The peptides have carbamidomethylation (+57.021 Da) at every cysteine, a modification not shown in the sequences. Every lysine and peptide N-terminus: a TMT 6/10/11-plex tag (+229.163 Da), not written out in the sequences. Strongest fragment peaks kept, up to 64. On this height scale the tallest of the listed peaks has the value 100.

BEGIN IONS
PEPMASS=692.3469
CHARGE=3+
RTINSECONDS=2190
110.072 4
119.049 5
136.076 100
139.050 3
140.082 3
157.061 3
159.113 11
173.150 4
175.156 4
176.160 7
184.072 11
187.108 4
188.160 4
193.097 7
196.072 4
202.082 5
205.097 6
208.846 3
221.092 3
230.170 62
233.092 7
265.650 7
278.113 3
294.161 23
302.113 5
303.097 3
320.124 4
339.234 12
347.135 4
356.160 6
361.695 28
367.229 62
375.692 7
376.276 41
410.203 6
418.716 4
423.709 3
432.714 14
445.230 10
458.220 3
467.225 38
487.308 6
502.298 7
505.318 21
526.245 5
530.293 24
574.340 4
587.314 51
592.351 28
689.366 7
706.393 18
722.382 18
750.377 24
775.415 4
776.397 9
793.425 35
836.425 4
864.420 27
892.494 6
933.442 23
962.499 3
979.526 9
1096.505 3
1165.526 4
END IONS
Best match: HYGYNS(-h2o)YSVSNSEK
Probability correct: 90%
Also possible: nothing close
PTMs: dehydration on S6
Theoretical neutral mass: 2074.0162 Da
Intensity explained: 89%
Backbone bonds with an ion: 13 of 13
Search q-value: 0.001
Protein: Cathepsin B (CTSB, P07858)
Protein positions: 224-237
Protein's organism: Homo sapiens
Precursor neutral mass: 2074.019 Da
Fragment matches: 110.072 (immonium H); 136.076 (immonium Y); 159.113 (internal SV-CO); 184.072 (internal NS(-h2o)); 187.108 (internal SV); 193.097 (internal YG-CO); 202.082 (internal SN); 205.097 (internal S(-h2o)Y-CO); 221.092 (internal YG); 230.170 (tag ion); 233.092 (internal S(-h2o)Y); 265.650 (b2 2+); 278.113 (internal YN); 294.161 (b3 2+); 302.113 (internal S(-h2o)YS-H2O); 320.124 (internal S(-h2o)YS); 339.234 (a1); 347.135 (internal YNS(-h2o)); 367.229 (b1); 375.692 (b4 2+); 376.276 (y1); 423.709 (b5-H2O 2+); 432.714 (b5 2+); 458.220 (b6-H2O 2+); 467.225 (b6 2+); 487.308 (y2-H2O); 502.298 (a2); 505.318 (y2); 530.293 (b2); 574.340 (y3-H2O); 587.314 (b3); 592.351 (y3); 689.366 (y4-NH3); 706.393 (y4); 722.382 (a4); 750.377 (b4); 775.415 (y5-H2O); 776.397 (y5-NH3); 793.425 (y5); 836.425 (a5); 864.420 (b5); 892.494 (y6); 933.442 (b6); 962.499 (y7-NH3); 979.526 (y7); 1096.505 (b7); 1165.526 (b8-H2O)

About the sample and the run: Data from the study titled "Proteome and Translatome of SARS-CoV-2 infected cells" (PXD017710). The sample derives from Homo sapiens. Sample details: run type: fraction series; material: cells; fraction: 7. Protease: trypsin. Instrument: Q Exactive HF, HCD.